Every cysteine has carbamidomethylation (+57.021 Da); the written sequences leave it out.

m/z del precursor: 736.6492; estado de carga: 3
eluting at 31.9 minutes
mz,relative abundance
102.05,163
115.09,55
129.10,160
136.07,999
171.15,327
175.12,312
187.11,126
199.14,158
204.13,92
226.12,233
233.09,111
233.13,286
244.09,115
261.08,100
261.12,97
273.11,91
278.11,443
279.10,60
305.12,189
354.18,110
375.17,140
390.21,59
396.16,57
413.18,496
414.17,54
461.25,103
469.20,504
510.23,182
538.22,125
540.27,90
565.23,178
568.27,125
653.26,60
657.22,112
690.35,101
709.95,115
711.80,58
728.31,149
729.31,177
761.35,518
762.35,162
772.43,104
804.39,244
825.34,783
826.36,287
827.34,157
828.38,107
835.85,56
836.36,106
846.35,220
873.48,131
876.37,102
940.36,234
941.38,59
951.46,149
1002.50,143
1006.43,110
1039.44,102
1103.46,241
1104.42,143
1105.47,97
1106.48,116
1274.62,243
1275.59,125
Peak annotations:
| m/z | ion |
|---|---|
| 175.12 | y1 |
| 565.23 | y4 |
| 728.31 | y5 |
| 825.34 | y6 |
| 413.18 | y6^2 |
| 1103.46 | y8 |
| 835.85 | y13^2 |
| 278.11 | b2 |
| 375.17 | b3 |
| 538.22 | b4 |
| 1006.43 | b8 |
| 761.35 | y6-CH4SO |
| 1039.44 | y8-CH4SO |
| 827.34 | y13-NH3^2 |
| 261.08 | b2-NH3 |
| 510.23 | a4 |
| 354.18 | int PQQ |
| 568.27 | int PQQDV |
| 136.07 | imm Y |
| 836.36 | y13^2 isotope |
Sequence: YNPYPQQDVYDPYQM(ox)DR (99%)
Mods: oxidation on M15; Molecular formula: C98H134N24O33S; Theoretical neutral mass: 2206.9266 Da; Backbone bonds with an ion: 9 of 16; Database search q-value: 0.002; From protein: Protein YxeE (yxeE, P54944); Organism: Bacillus subtilis; Neutral mass: 2206.926 Da; Residues whose order the peaks leave open: Y1-N2, P5-D8, Y10-D11, Q14-D16

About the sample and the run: Taxon: Bacillus subtilis. Experimental condition: strain: NCIB3610. The protein sample was treated with trypsin for digestion. The measurements were made on Q Exactive.